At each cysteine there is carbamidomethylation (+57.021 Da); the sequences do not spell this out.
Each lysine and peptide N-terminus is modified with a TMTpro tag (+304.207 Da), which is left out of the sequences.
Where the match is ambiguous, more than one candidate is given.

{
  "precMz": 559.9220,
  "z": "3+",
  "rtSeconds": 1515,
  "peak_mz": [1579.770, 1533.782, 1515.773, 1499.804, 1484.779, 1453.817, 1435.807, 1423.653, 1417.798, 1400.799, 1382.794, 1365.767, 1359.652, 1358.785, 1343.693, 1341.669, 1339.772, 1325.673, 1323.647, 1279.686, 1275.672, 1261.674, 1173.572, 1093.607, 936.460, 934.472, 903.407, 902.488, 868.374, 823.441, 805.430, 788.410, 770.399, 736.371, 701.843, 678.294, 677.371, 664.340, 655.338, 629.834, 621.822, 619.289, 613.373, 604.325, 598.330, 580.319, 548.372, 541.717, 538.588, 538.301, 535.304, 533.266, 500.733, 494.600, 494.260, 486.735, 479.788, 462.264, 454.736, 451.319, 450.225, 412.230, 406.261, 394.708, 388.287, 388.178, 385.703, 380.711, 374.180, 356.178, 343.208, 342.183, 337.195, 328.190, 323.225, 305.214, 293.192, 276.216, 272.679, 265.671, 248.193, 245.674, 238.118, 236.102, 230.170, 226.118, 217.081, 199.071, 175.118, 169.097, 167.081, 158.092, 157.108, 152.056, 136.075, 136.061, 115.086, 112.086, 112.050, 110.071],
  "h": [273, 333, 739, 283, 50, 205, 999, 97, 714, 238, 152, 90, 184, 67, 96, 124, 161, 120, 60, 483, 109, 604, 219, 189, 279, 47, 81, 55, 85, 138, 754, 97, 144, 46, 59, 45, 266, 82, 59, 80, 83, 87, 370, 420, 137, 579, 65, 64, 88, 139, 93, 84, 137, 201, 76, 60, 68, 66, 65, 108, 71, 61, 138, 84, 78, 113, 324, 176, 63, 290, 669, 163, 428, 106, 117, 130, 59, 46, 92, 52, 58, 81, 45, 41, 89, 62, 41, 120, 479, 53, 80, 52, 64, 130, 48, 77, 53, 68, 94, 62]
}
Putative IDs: {"M[Oxidation]RS[Phospho]PQPAS[Phospho]PAR": "very strong, 99%"}
Molecular formula: C57[13C]7H111N19[15N]2O25P2S; Monoisotopic mass: 1676.7431 Da; Mass error: +0.6 ppm; Share of listed intensity explained: 24%; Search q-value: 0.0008; Stretches of unproven order: M1-S3, P4-Q5, P6-S8, P9-A10
Fragment assignments:
y1+: 175.12
y3+: 343.21
y6+: 678.29
y8+: 903.41
b3++: 388.18
b5++: 500.73
y1-H2O+: 157.11
y1-NH3+: 158.09
y4-H3PO4+: 412.23
y6-H3PO4+: 580.32
y8-H3PO4+: 805.43
b3-H3PO4+: 677.37
b5-H3PO4+: 902.49
b5-CH4SO+: 936.46
b8-H3PO4++: 619.29
parent-CH4SO+++: 538.59
R-NH3 immonium: 112.09
whole tag: 305.21

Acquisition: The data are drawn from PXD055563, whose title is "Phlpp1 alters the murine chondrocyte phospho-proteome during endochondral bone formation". Origin (species): Mus musculus. Sample details: material: chondrocytes; extract: phosphopeptide enriched (Fe-NTA); fraction: 12. Digestion enzyme: trypsin. Acquired on Orbitrap Fusion Lumos.